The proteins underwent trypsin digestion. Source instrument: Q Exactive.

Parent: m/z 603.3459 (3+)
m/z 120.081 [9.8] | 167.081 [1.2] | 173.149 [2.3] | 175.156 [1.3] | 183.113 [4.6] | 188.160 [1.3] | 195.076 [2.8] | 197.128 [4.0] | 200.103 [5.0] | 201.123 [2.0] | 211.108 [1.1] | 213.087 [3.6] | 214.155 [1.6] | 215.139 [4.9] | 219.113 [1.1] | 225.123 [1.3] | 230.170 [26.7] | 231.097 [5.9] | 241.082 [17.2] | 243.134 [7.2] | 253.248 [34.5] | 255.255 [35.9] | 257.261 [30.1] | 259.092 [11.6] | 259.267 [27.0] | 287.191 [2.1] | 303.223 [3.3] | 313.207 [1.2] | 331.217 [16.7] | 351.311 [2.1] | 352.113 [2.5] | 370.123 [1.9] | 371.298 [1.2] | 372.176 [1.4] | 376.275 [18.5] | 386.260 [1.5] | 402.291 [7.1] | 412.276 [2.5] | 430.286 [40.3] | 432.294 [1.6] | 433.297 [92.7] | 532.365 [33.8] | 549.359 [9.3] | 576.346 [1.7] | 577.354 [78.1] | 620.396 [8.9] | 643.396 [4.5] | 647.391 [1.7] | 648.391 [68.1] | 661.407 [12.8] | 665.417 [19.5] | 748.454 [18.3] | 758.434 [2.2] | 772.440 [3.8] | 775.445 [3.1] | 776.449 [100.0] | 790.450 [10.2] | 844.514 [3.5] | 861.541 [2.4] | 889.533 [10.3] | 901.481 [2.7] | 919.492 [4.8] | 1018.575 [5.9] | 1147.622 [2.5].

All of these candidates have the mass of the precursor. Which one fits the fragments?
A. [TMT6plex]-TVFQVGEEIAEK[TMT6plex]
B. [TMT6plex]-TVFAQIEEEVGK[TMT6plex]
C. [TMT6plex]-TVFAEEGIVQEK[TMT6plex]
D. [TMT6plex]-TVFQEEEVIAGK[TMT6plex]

(B)
Totals of matched b and y ions: 5 for A, 14 for B, 5 for C and 5 for D.

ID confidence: very strong, 99%
What each peak is: y1 = 376.28 | y2 = 433.30 | y3 = 532.37 | y4 = 661.41 | y5 = 790.45 | y6 = 919.49 | b1 = 331.22 | b2 = 430.29 | b3 = 577.35 | b4 = 648.39 | b5 = 776.45 | b6 = 889.53 | b7 = 1018.58 | b8 = 1147.62 | y4-H2O = 643.40 | y5-H2O = 772.44 | y6-H2O = 901.48 | b2-H2O = 412.28 | b5-H2O = 758.43 | a1 = 303.22 | a2 = 402.29 | a3 = 549.36 | a4 = 620.40 | a5 = 748.45 | a6 = 861.54 | int AQ = 200.10 | int IE-CO = 215.14 | int FA = 219.11 | int IE-H2O = 225.12 | int EE-CO = 231.10 | int EE-H2O = 241.08 | int IE = 243.13 | int EE = 259.09 | int IEE = 372.18 | imm F = 120.08 | intact tag = 230.17